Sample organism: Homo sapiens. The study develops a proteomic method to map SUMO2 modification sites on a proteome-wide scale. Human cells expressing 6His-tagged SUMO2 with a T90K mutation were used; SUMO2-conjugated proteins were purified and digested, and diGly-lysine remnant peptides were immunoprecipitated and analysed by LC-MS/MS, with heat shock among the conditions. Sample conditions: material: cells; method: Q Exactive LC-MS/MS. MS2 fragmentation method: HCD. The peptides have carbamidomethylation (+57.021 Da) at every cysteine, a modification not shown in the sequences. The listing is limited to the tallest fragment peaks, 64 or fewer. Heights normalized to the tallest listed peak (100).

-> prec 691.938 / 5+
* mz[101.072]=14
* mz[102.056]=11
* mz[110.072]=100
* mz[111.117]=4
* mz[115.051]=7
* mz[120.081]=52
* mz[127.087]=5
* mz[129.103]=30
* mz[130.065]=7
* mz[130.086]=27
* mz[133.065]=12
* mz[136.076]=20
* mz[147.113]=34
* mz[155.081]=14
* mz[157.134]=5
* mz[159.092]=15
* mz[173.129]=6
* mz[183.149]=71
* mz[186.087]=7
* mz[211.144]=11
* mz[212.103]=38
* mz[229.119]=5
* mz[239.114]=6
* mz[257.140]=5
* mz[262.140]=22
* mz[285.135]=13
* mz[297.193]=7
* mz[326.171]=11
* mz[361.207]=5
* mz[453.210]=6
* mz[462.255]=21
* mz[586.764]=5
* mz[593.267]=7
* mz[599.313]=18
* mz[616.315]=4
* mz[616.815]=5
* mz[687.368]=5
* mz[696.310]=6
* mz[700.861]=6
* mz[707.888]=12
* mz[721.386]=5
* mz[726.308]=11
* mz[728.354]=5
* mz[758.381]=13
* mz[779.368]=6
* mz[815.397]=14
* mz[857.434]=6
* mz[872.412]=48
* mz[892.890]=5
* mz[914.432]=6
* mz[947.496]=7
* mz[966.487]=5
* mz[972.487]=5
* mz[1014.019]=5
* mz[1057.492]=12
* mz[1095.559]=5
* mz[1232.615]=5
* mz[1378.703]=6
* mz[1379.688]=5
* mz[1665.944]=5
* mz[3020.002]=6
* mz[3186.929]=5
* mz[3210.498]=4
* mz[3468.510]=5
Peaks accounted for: 147.113 -> y1 | 262.140 -> y2 | 361.207 -> y3 | 462.255 -> y4 | 599.313 -> y5 | 728.354 -> y6 | 815.397 -> y7 | 872.412 -> y8 | 1057.492 -> y10 | 586.764 -> y11 2+ | 115.051 -> b2 | 212.103 -> b3 | 129.103 -> y1-H2O | 130.086 -> y1-NH3 | 700.861 -> b13-H2O 2+ | 127.087 -> internal-GP-CO | 155.081 -> internal-GP | 183.149 -> internal-PL-CO | 186.087 -> internal-GQ | 211.144 -> internal-PL | 229.119 -> internal-LD | 239.114 -> internal-HT | 257.140 -> internal-FH-CO | 285.135 -> internal-FH | 326.171 -> internal-PLD | 453.210 -> internal-HTVD | 101.072 -> imm(Q) | 102.056 -> imm(E) | 110.072 -> imm(H) | 120.081 -> imm(F) | 136.076 -> imm(Y) | 159.092 -> imm(W)
Assignment: GGPLDGTYRLIQFHFHWGSLDGQGSEHTVDK picked at isotope +1
Estimated probability: 90%
Modifications: none
Matched intensity: 77%
Bond coverage: 12 of 30
Protein match: Carbonic anhydrase 2 (CA2, P00918)
Location: 81-111
Taxon: Homo sapiens
Precursor neutral mass: 3454.654 Da (M+1 peak)